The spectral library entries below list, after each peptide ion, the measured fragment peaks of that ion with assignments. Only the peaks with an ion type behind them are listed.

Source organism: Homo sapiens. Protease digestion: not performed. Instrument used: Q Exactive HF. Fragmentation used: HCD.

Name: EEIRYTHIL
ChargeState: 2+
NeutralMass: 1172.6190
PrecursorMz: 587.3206
peaks:
  84.045: 9.0  # immonium E-H2O
  86.097: 100.0  # immonium L/I
  102.056: 5.7  # a1
  110.072: 61.3  # immonium H
  132.102: 6.1  # y1
  136.076: 7.6  # immonium Y
  231.099: 4.9  # a2
  245.187: 11.5  # y2
  251.151: 3.1  # int HI
  259.093: 3.6  # b2
  456.223: 16.1  # b7-H2O 2+
  458.277: 3.5  # y7 2+
  465.229: 47.1  # b7 2+
  521.772: 8.2  # b8 2+
  578.314: 4.3  # precursor-H2O 2+
  774.381: 7.6  # b6-H2O
  792.391: 21.6  # b6
  901.455: 4.7  # a7
  911.442: 3.5  # b7-H2O
  929.451: 38.5  # b7
Match confidence: secure, 99%

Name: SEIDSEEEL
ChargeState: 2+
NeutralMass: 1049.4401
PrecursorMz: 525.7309
peaks:
  84.045: 17.9  # immonium E-H2O
  86.097: 100.0  # immonium L/I
  102.056: 40.6  # immonium E
  132.103: 62.2  # y1
  189.088: 17.6  # a2
  199.072: 5.7  # b2-H2O
  201.124: 7.8  # int ID-CO
  203.067: 3.0  # int DS
  217.083: 34.8  # b2
  229.119: 4.7  # int ID
  241.083: 9.0  # int EE-H2O
  243.135: 26.4  # y2-H2O
  259.094: 10.2  # int EE
  314.099: 5.8  # int DSE-H2O
  328.115: 4.0  # int SEE-H2O
  330.167: 3.6  # b3
  332.110: 2.8  # int DSE
  346.126: 5.9  # int SEE
  427.184: 4.4  # b4-H2O
  445.195: 5.1  # b4
  461.153: 4.0  # int DSEE
Match confidence: probable, 95%